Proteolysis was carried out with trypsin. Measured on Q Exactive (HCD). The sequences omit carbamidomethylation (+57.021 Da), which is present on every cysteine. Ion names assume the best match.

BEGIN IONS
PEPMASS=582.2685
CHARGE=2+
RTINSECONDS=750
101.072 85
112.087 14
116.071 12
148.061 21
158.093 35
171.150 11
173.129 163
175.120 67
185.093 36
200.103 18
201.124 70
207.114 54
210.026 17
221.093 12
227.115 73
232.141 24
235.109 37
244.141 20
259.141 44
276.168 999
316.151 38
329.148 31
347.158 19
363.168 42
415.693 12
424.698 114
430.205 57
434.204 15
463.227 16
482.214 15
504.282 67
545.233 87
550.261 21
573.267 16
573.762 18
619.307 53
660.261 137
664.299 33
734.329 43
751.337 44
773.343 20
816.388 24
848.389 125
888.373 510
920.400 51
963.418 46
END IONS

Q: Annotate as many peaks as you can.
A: y1 +R at 175.120 | y2 +T at 276.168 | y4 +LD at 504.282 | y5 +D at 619.307 | y6 +D at 734.329 | y8 +AD at 920.400 | b2 +SR at 244.141 | b4 +AD at 430.205 | b5 +D at 545.233 | b6 +D at 660.261 | b7 +L at 773.343 | b8 +D at 888.373 | y1-NH3 at 158.093 | y2-NH3 at 259.141 | b2-NH3 at 227.115 | prec-H2O^2+ at 573.267 | prec-NH3^2+ at 573.762 | immonium R-NH3 at 112.087

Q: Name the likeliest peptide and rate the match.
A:
#1 SRADDDLDTR (very strong)

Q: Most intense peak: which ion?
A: mz=276.168; ion=y2; description=the last 2 residues (TR), charge 1+

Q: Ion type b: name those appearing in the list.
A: b2, b4, b5, b6, b7 and b8.

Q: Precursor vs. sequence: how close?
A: Error +0.9 ppm vs. calculated m/z 582.2680.